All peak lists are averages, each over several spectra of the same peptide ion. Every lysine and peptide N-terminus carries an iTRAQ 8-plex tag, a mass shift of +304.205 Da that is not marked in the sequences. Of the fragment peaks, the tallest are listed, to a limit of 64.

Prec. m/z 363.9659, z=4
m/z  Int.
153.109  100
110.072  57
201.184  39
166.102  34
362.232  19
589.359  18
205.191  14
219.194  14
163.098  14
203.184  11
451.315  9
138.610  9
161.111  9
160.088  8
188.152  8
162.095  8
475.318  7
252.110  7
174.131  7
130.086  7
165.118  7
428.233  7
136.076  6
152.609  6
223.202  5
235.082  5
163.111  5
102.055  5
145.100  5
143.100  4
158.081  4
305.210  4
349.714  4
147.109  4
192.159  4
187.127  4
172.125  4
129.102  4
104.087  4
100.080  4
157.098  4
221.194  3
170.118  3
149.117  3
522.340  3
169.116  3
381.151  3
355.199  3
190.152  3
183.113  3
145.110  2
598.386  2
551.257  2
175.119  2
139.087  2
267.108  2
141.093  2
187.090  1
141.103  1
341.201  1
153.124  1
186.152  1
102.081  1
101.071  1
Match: GLNHEFK
Match probability: 99%
Modifications: only the fixed ones
Molecular formula: C52[13C]14H105N17[15N]2O17
Bond coverage: 5 of 6
Species: Escherichia coli
Fragment ions: 110.072 -> immonium H; 362.232 -> b1; 589.359 -> b3; 451.315 -> y1; 475.318 -> b2; 428.233 -> b5++; 102.055 -> immonium E; 305.210 -> intact tag; 381.151 -> int NHE; 355.199 -> b4-NH3++; 598.386 -> y2

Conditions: The sample is from Escherichia coli. Fragmentation mode: HCD.